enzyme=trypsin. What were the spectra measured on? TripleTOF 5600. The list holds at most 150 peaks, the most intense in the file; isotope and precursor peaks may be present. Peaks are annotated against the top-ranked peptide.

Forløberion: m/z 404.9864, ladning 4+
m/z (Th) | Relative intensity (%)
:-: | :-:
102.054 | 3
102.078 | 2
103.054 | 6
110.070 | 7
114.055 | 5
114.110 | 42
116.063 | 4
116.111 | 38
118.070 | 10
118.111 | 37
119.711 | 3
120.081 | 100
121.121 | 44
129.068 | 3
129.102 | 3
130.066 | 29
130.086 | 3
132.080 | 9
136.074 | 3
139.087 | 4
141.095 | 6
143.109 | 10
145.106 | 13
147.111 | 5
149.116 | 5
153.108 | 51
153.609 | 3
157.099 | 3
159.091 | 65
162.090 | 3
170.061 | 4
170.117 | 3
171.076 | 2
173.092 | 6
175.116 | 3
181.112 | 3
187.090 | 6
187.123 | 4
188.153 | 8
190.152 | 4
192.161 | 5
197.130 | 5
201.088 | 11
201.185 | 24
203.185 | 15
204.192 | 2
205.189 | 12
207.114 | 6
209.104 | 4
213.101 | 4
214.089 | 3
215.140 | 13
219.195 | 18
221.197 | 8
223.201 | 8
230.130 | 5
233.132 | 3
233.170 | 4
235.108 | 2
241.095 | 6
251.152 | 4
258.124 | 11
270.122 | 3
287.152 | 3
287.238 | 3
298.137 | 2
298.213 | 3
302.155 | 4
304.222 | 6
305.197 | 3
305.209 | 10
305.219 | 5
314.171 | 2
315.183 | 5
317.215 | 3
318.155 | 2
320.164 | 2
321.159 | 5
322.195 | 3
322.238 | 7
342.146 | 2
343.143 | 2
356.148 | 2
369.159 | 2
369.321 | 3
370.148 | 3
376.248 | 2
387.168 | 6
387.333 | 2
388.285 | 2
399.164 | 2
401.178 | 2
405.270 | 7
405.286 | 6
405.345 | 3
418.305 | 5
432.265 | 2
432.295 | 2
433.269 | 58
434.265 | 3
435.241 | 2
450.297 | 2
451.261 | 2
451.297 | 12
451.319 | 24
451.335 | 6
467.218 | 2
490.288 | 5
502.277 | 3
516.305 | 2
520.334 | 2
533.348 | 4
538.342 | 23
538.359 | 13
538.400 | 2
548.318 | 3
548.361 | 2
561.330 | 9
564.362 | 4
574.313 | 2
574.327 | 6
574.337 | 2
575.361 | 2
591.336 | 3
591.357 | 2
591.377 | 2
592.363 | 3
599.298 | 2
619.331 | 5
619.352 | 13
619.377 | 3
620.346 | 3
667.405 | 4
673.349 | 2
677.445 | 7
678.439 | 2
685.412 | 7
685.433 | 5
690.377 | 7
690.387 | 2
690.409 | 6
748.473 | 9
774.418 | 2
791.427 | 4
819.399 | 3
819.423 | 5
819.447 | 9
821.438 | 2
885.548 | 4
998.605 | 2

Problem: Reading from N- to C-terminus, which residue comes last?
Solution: It is lysine (K).

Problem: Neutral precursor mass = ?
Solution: Taking the proton mass 1.00728 off the m/z and then multiplying by 4 gives 1615.916 Da.

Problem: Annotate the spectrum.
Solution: immonium E at 102.054 | reporter at 114.110 | reporter at 116.111 | reporter at 118.111 | reporter at 121.121 | immonium W at 159.091 | tag ion at 305.209 | internal AEI at 314.171 | b1+ at 433.269 | y1+ at 451.319 | y2-H2O+ at 520.334 | y2+ at 538.342 | a2+ at 591.357 | b2+ at 619.352 | y3-H2O+ at 667.405 | b3-NH3+ at 673.349 | y3+ at 685.412 | b3+ at 690.377 | a4+ at 791.427 | b4+ at 819.423

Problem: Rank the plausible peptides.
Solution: (+304.21)-QWAEIFSK(+304.21)
ID confidence: near certain
Not ruled out: none found

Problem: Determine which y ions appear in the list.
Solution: y1, y2 and y3.